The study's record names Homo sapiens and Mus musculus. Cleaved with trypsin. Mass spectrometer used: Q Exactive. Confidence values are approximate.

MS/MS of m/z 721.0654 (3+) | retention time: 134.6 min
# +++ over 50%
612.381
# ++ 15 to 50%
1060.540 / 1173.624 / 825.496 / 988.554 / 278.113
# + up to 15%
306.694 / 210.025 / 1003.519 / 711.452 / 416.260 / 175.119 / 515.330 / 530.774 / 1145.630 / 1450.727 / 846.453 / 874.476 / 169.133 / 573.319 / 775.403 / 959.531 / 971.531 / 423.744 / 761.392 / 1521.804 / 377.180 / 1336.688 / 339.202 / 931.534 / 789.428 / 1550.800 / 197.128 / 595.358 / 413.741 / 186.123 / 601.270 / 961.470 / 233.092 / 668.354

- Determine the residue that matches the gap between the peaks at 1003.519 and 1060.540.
  Measured gap 57.021 versus residue mass 57.021: a match to glycine (G).

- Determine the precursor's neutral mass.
  Subtract 1.00728 from the m/z and multiply the result by 3: 2160.174 Da.

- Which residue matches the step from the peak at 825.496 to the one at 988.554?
  Between the peaks lies a gap of 163.058, matching tyrosine (Y), for which the residue mass is 163.063.

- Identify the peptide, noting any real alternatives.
  1. VDLRNYLEGIYNVPVAAVR	0.99

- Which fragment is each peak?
  169.13 (int(VP-CO)); 175.12 (y1); 197.13 (int(VP)); 278.11 (int(NY)); 306.69 (y6 2+); 339.20 (int(PVAA)); 377.18 (int(YNV)); 416.26 (y4); 515.33 (y5); 530.77 (b9 2+); 595.36 (y6-NH3); 612.38 (y6); 711.45 (y7); 761.39 (b6); 775.40 (b13 2+); 825.50 (y8); 874.48 (b7); 971.53 (y9-NH3); 988.55 (y9); 1003.52 (b8); 1060.54 (b9); 1145.63 (a10); 1173.62 (b10); 1336.69 (b11); 1450.73 (b12)

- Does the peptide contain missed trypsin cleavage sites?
  1 left uncut: after R4.

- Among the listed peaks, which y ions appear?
  y1, y4, y5, y6, y7, y8 and y9.

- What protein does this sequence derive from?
  Large ribosomal subunit protein uL23m (MRPL23, Q16540, Homo sapiens), residues 51 to 69.